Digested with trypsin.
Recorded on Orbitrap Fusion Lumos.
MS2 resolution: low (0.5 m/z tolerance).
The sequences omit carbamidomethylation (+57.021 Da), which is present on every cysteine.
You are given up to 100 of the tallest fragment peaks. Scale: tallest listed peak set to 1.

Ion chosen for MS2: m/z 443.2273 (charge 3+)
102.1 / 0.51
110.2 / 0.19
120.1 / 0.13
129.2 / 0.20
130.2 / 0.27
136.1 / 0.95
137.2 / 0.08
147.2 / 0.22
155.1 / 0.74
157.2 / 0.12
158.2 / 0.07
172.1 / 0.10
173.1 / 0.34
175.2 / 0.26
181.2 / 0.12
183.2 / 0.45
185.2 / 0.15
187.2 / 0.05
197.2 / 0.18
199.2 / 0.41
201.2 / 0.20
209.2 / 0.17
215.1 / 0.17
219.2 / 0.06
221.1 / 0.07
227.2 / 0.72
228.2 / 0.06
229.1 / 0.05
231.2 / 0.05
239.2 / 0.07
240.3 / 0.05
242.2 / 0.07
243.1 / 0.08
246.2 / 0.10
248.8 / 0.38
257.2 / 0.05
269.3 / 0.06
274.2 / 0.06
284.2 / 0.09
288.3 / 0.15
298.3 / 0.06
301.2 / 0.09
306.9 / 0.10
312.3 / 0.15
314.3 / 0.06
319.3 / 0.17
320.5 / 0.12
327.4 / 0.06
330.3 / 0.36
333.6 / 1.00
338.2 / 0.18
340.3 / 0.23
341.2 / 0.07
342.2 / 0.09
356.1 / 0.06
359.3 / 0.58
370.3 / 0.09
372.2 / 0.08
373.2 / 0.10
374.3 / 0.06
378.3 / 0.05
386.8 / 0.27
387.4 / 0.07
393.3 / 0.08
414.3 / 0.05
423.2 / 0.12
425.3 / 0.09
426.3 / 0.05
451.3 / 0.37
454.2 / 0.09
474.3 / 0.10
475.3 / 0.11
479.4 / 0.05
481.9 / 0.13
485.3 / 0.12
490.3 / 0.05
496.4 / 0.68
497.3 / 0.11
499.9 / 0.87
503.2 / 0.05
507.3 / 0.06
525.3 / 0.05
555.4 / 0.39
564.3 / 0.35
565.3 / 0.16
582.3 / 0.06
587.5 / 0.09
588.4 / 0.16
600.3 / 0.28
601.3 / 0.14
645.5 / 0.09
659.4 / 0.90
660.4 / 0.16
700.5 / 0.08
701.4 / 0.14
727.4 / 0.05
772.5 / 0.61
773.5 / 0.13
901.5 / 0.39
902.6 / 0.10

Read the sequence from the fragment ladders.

The 3+ precursor at m/z 443.2273 corresponds to a neutral mass of 1326.660 Da.

y series, reading in from the C-terminus, initial value water plus a proton (19.018):
y1 175.2: +156.2 = R
y2 288.3: +113.1 = L/I
y3 359.3: +71.0 = A
y4 496.4: +137.1 = H
y5 659.4: +163.0 = Y
y6 772.5: +113.1 = L/I
y7 901.5: +129.0 = E
From the last y ion to the whole peptide (MH+): 426.2 = an unassigned stretch

That gives [426.2]ELYHALR; these steps do not settle the rest. L stands for leucine or isoleucine, which have the same mass.

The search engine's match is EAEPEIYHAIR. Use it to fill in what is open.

426.2: EAEP, 426.175 by calculation
Peptide mass: 1326.657 Da (calculated).

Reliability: secure
Ion assignments:
102.1,a1
110.2,H immonium
136.1,Y immonium
157.2,y1-H2O
173.1,a2
175.2,y1
183.2,b2-H2O
201.2,b2
248.8,y4²⁺
288.3,y2
330.3,y5²⁺
333.6,y8³⁺
342.2,y3-NH3
359.3,y3
386.8,y6²⁺
451.3,y7²⁺
479.4,y4-NH3
485.3,b8²⁺
496.4,y4
497.3,y4 isotope
499.9,y8²⁺
564.3,y9²⁺
659.4,y5
660.4,y5 isotope
772.5,y6
773.5,y6 isotope
901.5,y7
902.6,y7 isotope